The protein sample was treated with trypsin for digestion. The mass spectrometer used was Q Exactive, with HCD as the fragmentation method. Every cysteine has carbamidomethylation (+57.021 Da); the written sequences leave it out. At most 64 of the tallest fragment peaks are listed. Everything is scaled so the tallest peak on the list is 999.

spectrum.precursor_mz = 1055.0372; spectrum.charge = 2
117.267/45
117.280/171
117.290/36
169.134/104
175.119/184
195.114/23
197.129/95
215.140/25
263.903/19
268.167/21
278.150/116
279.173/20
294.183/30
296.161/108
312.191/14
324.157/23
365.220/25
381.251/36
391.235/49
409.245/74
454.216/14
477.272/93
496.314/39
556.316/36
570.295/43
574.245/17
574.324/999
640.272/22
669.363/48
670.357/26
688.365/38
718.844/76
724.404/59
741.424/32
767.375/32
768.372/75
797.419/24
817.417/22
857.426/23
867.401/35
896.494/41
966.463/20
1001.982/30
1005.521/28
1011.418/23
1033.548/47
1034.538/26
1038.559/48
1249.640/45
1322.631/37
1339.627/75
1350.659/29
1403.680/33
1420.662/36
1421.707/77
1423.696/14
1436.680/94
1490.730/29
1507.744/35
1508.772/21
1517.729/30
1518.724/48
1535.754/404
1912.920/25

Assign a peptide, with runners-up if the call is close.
{"VPPEFVVQHSETANPPTLF": "98%"}

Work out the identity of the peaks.
574.324  y5
1535.754  b14
278.150  internal-PPT-H2O
296.161  internal-PPT
169.134  a2
197.129  b2
477.272  y4
1421.707  b13
768.372  b14++
409.245  internal-PPTL
669.363  b6
1518.724  b14-NH3
1033.548  b9
1249.640  b11
570.295  b5
896.494  b8
688.365  y6
556.316  y5-H2O
1403.680  b13-H2O
294.183  b3
1517.729  b14-H2O
1350.659  b12
1005.521  y18++
670.357  y6-H2O
215.140  internal-TL
1912.920  y17
195.114  internal-PP
324.157  internal-PPE
279.173  y2
312.191  internal-PTL
1423.696  y13-NH3

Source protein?
Mannosyl-oligosaccharide glucosidase (MOGS, A0A8V0XKB2, Gallus gallus), residues 477 to 495.

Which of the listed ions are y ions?
y2, y4, y5, y6, y17 and y18.

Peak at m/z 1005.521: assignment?
The peak at m/z 1005.521 belongs to y18++, i.e. the last 18 residues (PPEFVVQHSETANPPTLF), charge 2+.